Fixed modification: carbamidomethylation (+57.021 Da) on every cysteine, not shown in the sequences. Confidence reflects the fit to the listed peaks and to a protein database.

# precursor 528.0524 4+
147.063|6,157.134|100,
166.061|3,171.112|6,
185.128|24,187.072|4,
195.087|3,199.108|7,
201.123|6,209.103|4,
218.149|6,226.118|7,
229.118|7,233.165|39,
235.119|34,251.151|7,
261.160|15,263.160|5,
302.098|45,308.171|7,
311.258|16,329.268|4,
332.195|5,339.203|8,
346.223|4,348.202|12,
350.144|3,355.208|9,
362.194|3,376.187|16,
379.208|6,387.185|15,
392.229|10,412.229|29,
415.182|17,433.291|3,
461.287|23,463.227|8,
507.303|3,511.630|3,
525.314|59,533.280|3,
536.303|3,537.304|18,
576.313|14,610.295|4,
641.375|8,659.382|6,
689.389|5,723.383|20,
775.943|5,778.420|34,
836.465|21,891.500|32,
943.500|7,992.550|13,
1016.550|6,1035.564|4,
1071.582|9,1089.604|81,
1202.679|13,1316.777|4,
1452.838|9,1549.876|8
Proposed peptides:
1) AIFLDPHLLPTLN(-nh3)GVLGHAK (moderate)
Observed mass: 2108.180 Da
Matched peaks: {"157.134": "a2+", "1089.604": "y11+", "525.314": "y5+", "233.165": "internal IF-CO", "235.119": "internal PH", "778.420": "y8+", "891.500": "y9+", "412.229": "y4+", "185.128": "b2+", "461.287": "internal PHLL", "376.187": "internal FLD", "261.160": "internal IF", "1202.679": "y12+", "992.550": "y10+", "348.202": "internal PHL", "1071.582": "y11-H2O+", "1452.838": "y14+", "355.208": "y3+", "1549.876": "y15+", "463.227": "internal LDPH", "229.118": "internal LD", "251.151": "internal HL", "308.171": "internal LGH", "199.108": "internal PT", "201.123": "y2-NH3+", "659.382": "internal PHLLPT", "379.208": "internal LGHA", "218.149": "y2+", "171.112": "internal LG", "332.195": "b3+", "263.160": "y5++", "209.103": "internal HA", "350.144": "internal DPH", "195.087": "internal GH", "536.303": "y11-H2O++"}

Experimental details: The biological source of the sample is Sordaria macrospora. Protease for the digest: trypsin.